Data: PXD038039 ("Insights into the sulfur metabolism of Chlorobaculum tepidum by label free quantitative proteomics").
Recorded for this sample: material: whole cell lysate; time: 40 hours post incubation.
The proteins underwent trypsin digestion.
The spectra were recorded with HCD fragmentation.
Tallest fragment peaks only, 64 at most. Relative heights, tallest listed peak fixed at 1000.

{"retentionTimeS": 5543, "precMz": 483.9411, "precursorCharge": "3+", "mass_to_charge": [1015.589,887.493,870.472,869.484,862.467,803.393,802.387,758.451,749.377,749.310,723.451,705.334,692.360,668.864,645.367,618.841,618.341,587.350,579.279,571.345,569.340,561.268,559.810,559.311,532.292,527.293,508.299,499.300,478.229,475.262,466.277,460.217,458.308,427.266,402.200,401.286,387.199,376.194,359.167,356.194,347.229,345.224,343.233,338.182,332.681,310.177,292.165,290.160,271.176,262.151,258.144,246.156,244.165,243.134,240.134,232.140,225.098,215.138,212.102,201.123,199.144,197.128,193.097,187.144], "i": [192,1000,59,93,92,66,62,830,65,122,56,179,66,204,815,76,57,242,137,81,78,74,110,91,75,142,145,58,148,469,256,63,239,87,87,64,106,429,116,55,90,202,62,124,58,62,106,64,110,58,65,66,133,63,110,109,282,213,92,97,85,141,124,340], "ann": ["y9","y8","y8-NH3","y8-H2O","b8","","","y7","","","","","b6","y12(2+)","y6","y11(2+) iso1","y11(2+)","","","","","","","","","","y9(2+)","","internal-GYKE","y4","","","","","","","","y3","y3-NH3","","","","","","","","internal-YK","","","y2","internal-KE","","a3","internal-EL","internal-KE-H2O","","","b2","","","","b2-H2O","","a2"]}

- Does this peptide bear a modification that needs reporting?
  Modifications to report: none.

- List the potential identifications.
  ITGYKELGLVNSR, 99%

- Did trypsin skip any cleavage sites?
  1 missed, following K5.

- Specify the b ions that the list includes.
  b2, b6 and b8.

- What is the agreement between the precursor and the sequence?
  Theory gives m/z 483.9402; the error is then +1.9 ppm.

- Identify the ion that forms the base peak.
  What appears at m/z 887.493 is y8, namely the last 8 residues (ELGLVNSR), charge 1+.